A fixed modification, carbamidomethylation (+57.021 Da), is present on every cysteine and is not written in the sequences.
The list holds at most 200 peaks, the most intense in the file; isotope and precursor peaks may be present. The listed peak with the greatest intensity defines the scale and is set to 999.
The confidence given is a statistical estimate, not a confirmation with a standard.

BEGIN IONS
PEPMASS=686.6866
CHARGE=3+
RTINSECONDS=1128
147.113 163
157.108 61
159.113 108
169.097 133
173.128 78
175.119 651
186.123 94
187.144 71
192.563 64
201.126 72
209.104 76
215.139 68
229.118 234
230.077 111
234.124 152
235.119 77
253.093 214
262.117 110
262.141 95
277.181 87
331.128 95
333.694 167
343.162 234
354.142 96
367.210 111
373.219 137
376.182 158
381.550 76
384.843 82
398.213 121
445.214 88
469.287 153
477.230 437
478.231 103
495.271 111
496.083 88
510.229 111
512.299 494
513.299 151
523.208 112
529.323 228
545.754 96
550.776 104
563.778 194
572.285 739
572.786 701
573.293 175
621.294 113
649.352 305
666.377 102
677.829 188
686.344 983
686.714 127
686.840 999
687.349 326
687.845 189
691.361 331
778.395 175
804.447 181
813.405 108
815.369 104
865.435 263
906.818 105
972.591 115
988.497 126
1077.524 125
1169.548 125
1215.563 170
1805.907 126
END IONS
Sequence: VSAHDKGTGKGESITITNDK, fairly confident, 90%
Chemical formula: C85H144N26O33
Monoisotopic mass: 2057.0389 Da
Mass error: -0.5 ppm
Intensity explained: 17%
Cleavages seen: 8 of 19
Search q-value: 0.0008
Protein's organism: Madurella mycetomatis
Peak labels: 147.113 [y1] | 159.113 [a2] | 169.097 [b2-18] | 262.141 [y2] | 376.182 [y3] | 477.230 [y4] | 478.231 [y4 isotope] | 510.229 [b5] | 621.294 [b6-17] | 691.361 [y6] | 778.395 [b8-18] | 804.447 [y7] | 1077.524 [y10]

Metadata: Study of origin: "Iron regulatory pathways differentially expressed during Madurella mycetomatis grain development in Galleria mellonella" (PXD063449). Sample: Madurella mycetomatis. The sample: strain: MM55; material: mycelia; treatment: iron limitation; time: 7 days; medium: iron-deplete yeast nitrogen base with glucose and glutamine, pH 6.5; extract: SDS lysate, FASP tryptic digest. The proteins had been digested by trypsin. Precursors were fragmented using HCD; instrument: Q Exactive.